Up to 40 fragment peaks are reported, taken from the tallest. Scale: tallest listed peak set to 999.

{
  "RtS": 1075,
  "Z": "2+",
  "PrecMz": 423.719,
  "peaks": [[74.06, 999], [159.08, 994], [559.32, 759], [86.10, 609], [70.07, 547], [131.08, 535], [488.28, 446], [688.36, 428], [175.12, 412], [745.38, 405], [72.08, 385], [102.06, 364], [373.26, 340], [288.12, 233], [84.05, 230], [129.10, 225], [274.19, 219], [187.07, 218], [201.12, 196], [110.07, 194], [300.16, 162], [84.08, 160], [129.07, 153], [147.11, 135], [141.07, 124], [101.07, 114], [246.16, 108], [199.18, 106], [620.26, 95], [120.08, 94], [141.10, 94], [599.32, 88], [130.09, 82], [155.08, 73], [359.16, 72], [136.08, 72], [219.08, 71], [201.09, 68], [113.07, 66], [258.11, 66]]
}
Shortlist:
#1 TGEADVVR: 0.99
Modified residues: none; Chemical formula: C34H59N11O14; Backbone bonds with an ion: 7 of 7; Measured neutral mass: 845.423 Da; Order not fixed by the main ion series: none
Annotation: y1 at 175.12 | y2 at 274.19 | y3 at 373.26 | y4 at 488.28 | y5 at 559.32 | y6 at 688.36 | y7 at 745.38 | b2 at 159.08 | b3 at 288.12 | b4 at 359.16 | b2-18 at 141.07 | a1 at 74.06 | a2 at 131.08 | int(GE) at 187.07 | int(EA) at 201.09 | int(GEA) at 258.11 | immonium V at 72.08 | immonium E-18 at 84.05 | immonium E at 102.06

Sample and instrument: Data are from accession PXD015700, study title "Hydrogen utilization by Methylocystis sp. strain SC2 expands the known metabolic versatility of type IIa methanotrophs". The sample derives from Methylocystis hydrogenophila. Experimental condition: strain: SC2; material: cells. The proteins underwent trypsin digestion. Which instrument? Q Exactive.